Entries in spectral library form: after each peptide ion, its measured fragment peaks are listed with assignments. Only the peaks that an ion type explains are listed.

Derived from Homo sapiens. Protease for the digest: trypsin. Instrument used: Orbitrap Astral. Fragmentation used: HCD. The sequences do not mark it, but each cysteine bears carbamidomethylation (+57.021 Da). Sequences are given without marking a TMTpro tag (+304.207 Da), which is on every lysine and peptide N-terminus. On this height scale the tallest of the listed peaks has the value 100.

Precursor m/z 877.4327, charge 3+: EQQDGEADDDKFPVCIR
#1 {305.215, 35%} tag ion
#2 {434.259, 63%} b1
#3 {612.361, 83%} y7^2+
#4 {727.388, 41%} y9^2+
#5 {791.418, 39%} y6
#6 {805.416, 67%} b4
#7 {820.428, 29%} y11^2+
#8 {911.938, 52%} b11-NH3^2+
#9 {920.451, 100%} b11^2+
#10 {970.965, 56%} y14^2+
#11 {1090.508, 35%} y16-NH3^2+
#12 {1407.581, 35%} b10
#13 {1568.816, 35%} y10
Conf.: 98%